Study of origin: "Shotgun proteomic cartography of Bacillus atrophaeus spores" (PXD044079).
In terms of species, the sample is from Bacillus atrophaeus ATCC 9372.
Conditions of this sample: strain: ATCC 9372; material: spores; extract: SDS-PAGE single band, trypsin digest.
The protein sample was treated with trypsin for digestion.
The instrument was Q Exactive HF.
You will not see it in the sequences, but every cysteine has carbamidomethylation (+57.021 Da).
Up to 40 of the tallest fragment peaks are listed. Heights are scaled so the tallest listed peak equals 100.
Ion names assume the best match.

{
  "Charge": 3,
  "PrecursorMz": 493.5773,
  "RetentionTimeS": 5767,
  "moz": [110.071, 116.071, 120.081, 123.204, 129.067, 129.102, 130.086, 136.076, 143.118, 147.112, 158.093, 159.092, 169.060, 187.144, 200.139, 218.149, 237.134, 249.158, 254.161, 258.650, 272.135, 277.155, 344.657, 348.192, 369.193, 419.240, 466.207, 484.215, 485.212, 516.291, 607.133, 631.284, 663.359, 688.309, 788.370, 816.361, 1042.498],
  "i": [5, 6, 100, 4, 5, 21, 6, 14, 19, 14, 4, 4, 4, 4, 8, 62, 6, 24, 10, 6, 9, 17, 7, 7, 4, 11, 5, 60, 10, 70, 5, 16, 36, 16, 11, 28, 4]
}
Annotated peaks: 116.071: y1, 419.240: y3, 516.291: y4, 258.650: y4^2+, 663.359: y5, 272.135: b2, 369.193: b3, 484.215: b4, 631.284: b5, 688.309: b6, 344.657: b6^2+, 816.361: b7, 466.207: b4-H2O, 788.370: a7, 254.161: int(PR), 120.081: Imm-F
ID: RDPDFGQFPRFP (near certain, 99%)
PTMs: none; Precursor mass error: -0.1 ppm; Matched intensity: 62%; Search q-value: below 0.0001; Source protein: 1,4-dihydroxy-2-naphthoyl-CoA synthase (menB, A0ABN3ZE98); Protein positions: 261-272; Protein's organism: Bacillus atrophaeus; Neutral mass: 1477.710 Da; Order taken from the database: R1-D2, R10-F11